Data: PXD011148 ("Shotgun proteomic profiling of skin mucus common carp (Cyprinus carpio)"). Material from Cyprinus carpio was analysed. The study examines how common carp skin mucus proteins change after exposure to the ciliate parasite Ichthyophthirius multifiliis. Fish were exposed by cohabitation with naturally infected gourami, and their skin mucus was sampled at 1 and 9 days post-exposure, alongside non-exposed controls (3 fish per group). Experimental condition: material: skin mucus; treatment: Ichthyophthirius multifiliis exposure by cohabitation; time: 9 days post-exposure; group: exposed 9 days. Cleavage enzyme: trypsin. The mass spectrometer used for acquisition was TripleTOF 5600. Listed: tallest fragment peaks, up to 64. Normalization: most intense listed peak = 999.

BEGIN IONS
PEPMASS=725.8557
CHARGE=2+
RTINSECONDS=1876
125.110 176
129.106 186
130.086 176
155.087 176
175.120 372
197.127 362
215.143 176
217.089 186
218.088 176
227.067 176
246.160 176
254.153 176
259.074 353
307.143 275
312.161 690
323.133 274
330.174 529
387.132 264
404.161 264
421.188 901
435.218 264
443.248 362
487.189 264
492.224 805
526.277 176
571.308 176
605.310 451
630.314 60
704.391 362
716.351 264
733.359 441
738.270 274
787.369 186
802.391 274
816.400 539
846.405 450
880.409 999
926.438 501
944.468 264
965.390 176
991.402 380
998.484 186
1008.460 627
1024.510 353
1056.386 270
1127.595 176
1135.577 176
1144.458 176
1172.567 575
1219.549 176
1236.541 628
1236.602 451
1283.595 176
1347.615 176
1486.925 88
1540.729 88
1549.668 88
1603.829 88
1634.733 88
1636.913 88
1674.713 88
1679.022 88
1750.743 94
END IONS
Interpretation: LTDLQM(ox)QLANC(cam)K - firm, 99%
PTMs: oxidation on M6 and carbamidomethylation on C11 | Theoretical neutral mass: 1449.6956 Da | Backbone bonds with an ion: 8 of 11 | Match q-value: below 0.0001 | From protein: Restin homolog (LOC109057296, A0A9Q9V1G5) | Residues: 263-274 | Neutral mass: 1449.697 Da | Order taken from the database: L1-T2, D3-L4, C11-K12
Peak assignments: 880.41 y7; 421.19 y3; 492.22 y4; 312.16 b3-18; 1008.46 y8; 1172.57 y10-64; 816.40 y7-64; 605.31 y5; 846.41 b7; 733.36 y6; 197.13 b2-18; 443.25 b4; 307.14 y2; 404.16 y3-17; 716.35 y6-17; 944.47 y8-64; 130.09 y1-17; 215.14 b2; 571.31 b5; 1219.55 y10-17